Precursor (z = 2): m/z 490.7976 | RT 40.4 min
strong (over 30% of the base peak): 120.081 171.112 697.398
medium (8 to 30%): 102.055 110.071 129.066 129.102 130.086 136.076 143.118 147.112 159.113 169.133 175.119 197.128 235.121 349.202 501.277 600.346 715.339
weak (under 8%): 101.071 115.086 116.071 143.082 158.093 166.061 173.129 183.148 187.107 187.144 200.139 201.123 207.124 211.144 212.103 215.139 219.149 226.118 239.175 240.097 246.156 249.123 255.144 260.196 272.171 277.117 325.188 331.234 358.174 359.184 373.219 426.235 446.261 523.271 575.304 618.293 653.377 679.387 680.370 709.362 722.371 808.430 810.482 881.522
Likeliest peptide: VAIPVQTPR (firm, 99%)
Modified residues: none
Chemical formula: C44H77N13O12
Intensity explained: 51%
Neutral mass: 979.581 Da
Residues whose order the peaks leave open: none
Fragment annotation:
| m/z | ion |
|---|---|
| 175.119 | y1 |
| 272.171 | y2 |
| 373.219 | y3 |
| 501.277 | y4 |
| 600.346 | y5 |
| 697.398 | y6 |
| 349.202 | y6^2 |
| 810.482 | y7 |
| 881.522 | y8 |
| 171.112 | b2 |
| 158.093 | y1-NH3 |
| 255.144 | y2-NH3 |
| 679.387 | y6-H2O |
| 680.370 | y6-NH3 |
| 143.118 | a2 |
| 169.133 | internal PV-CO |
| 183.148 | internal IP-CO |
| 197.128 | internal PV |
| 211.144 | internal IP |
| 325.188 | internal PVQ |
| 426.235 | internal PVQT |
| 101.071 | immonium Q |

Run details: Sample source (organism): Drosophila melanogaster. Digestion protease: trypsin. Data were collected with HCD fragmentation on Q Exactive.